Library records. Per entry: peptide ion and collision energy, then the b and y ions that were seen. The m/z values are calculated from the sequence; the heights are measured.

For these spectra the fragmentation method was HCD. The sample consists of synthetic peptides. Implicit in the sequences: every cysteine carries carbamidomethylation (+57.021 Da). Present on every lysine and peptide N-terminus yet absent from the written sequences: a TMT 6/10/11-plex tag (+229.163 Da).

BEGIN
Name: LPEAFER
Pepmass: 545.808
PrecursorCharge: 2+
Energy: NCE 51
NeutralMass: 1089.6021
(175.119) 100 = y1
(304.162) 9 = y2
(343.254) 87 = b1
(440.307) 6 = b2
(451.230) 5 = y3
(522.267) 23 = y4
(569.350) 53 = b3
(640.387) 12 = b4
(651.310) 4 = y5
(748.362) 12 = y6
END

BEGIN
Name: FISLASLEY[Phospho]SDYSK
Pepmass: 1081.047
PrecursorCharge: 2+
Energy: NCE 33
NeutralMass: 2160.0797
(376.276) 96 = y1
(377.239) 78 = b1
(463.308) 33 = y2
(490.323) 83 = b2
(577.355) 49 = b3
(626.371) 100 = y3
(690.439) 52 = b4
(741.398) 12 = y4
(761.476) 80 = b5
(828.430) 23 = y5
(848.508) 32 = b6
(961.592) 23 = b7
(1090.635) 27 = b8
(1313.586) 16 = y8
(1400.618) 31 = y9
(1471.656) 35 = y10
(1535.723) 25 = b11
(1584.740) 15 = y11
(1671.772) 30 = y12
(1784.856) 11 = y13
END

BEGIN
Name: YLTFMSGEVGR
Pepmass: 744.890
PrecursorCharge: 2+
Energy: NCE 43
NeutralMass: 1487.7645
(175.119) 68 = y1
(232.140) 18 = y2
(331.209) 61 = y3
(393.234) 100 = b1
(460.251) 5 = y4
(506.318) 42 = b2
(517.273) 14 = y5
(604.305) 14 = y6
(607.365) 57 = b3
(735.345) 15 = y7
(754.434) 43 = b4
(882.414) 16 = y8
(885.474) 17 = b5
(972.506) 9 = b6
(983.461) 24 = y9
(1029.528) 10 = b7
(1096.546) 20 = y10
(1158.570) 10 = b8
(1257.639) 2 = b9
END

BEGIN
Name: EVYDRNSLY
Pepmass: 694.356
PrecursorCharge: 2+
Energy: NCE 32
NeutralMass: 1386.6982
(182.081) 13 = y1
(295.165) 13 = y2
(359.213) 52 = b1
(446.740) 30 = b5^2+
(458.281) 30 = b2
(503.761) 17 = b6^2+
(547.277) 41 = b7^2+
(603.819) 36 = b8^2+
(621.345) 28 = b3
(652.341) 70 = y5
(736.371) 100 = b4
(767.368) 10 = y6
(930.432) 28 = y7
(1029.500) 62 = y8
END

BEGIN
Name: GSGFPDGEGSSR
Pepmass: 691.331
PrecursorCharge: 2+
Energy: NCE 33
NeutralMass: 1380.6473
(175.119) 17 = y1
(262.151) 2 = y2
(287.192) 6 = b1
(374.224) 7 = b2
(406.204) 31 = y4
(431.245) 10 = b3
(535.247) 2 = y5
(578.314) 42 = b4
(592.269) 100 = y6
(707.295) 2 = y7
(790.393) 76 = b6
(804.348) 19 = y8
(847.415) 7 = b7
(951.417) 4 = y9
(976.457) 19 = b8
(1008.438) 6 = y10
(1033.479) 5 = b9
(1095.470) 7 = y11
(1120.511) 5 = b10
(1207.543) 6 = b11
END

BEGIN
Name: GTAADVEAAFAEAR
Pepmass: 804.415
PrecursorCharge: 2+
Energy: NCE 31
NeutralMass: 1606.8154
(175.119) 30 = y1
(246.156) 56 = y2
(287.192) 18 = b1
(388.239) 16 = b2
(459.276) 21 = b3
(530.314) 15 = b4
(645.341) 100 = b5
(735.378) 39 = y7
(744.409) 25 = b6
(864.421) 8 = y8
(873.452) 35 = b7
(944.489) 11 = b8
(963.489) 61 = y9
(1015.526) 31 = b9
(1078.516) 11 = y10
(1149.553) 8 = y11
(1162.594) 14 = b10
(1220.591) 13 = y12
(1321.638) 10 = y13
(1362.674) 18 = b12
END